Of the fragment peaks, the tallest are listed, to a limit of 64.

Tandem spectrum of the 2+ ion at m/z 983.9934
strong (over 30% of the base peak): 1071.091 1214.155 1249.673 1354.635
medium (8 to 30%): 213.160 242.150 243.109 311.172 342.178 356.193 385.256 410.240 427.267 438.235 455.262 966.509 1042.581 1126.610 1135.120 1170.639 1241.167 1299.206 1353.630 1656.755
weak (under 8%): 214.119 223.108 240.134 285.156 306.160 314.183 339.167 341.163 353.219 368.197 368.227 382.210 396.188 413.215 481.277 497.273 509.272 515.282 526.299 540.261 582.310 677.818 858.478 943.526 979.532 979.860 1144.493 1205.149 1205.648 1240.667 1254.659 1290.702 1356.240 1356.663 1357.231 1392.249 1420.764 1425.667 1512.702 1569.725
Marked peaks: 213.160 [b2] | 306.160 [y2] | 540.261 [y4] | 1353.630 [y11]
Rank 1: VLVSGSAPLSQQMESFMR, tentative
Observed mass: 1965.972 Da

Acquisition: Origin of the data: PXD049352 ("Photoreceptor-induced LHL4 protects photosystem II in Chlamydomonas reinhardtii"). The specimen is from Chlamydomonas reinhardtii. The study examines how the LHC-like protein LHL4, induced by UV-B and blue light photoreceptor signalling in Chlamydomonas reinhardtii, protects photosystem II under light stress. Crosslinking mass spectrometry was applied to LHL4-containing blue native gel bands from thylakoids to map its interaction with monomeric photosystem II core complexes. The peptides come from proteins digested with trypsin. Instrument used: Orbitrap Exploris 480.